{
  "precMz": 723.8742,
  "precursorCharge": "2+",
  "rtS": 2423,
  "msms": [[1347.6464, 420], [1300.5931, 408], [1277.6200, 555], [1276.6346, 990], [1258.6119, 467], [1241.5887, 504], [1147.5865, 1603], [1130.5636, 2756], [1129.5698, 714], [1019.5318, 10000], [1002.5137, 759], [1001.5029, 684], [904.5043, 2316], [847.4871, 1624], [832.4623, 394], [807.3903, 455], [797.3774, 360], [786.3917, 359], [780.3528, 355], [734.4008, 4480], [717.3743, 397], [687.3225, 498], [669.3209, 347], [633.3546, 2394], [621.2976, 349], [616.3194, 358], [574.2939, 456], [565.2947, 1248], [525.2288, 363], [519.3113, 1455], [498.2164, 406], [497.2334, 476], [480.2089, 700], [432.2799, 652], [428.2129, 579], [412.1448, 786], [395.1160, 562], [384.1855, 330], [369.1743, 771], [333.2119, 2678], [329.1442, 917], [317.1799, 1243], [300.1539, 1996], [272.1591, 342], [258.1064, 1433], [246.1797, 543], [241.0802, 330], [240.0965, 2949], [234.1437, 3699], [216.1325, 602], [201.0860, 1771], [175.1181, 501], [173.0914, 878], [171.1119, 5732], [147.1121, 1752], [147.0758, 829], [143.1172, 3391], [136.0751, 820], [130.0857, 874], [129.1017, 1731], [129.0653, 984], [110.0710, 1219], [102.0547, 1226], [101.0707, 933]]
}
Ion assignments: 147.1121 [y1] | 234.1437 [y2] | 333.2119 [y3] | 432.2799 [y4] | 519.3113 [y5] | 633.3546 [y6] | 734.4008 [y7] | 847.4871 [y8] | 904.5043 [y9] | 1019.5318 [y10] | 1147.5865 [y11] | 574.2939 [y11++] | 1276.6346 [y12] | 171.1119 [b2] | 300.1539 [b3] | 428.2129 [b4] | 129.1017 [y1-H2O] | 130.0857 [y1-NH3] | 216.1325 [y2-H2O] | 717.3743 [y7-NH3] | 1002.5137 [y10-NH3] | 1129.5698 [y11-H2O] | 1130.5636 [y11-NH3] | 565.2947 [y11-H2O++] | 1258.6119 [y12-H2O] | 525.2288 [b5-H2O] | 143.1172 [a2] | 272.1591 [a3] | 173.0914 [internal-AE-CO] | 201.0860 [internal-AE] | 240.0965 [internal-EQ-H2O] | 258.1064 [internal-EQ] | 329.1442 [internal-AEQ] | 101.0707 [Q immonium] | 102.0547 [E immonium]
Candidate sequences:
#1 VAEQN(+0.98)GLTNSVVSK (prob. 99%)
Modifications: deamidation on N5; Calculated monoisotopic mass: 1445.7362 Da; Error: -1.6 ppm; Cleavages seen: 12 of 13; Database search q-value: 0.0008; Protein match: Transcriptional regulator, LysR family (VC_A0982, Q9KKW8); Protein's organism: Vibrio cholerae; Observed mass: 1445.734 Da; Order not shown by the fragments: V1-A2

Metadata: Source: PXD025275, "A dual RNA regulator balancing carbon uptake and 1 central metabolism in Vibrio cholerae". The sample originates from Vibrio cholerae O1 biovar El Tor str. N16961. Recorded for this sample: material: cell lysate immunoprecipitate; genotype: wild type with SPA-tagged vcdP over-expression plasmid; treatment: anti-FLAG pull-down; medium: LB; time: mid-log phase. The proteins had been digested by trypsin. Instrument: Q Exactive Plus, HCD.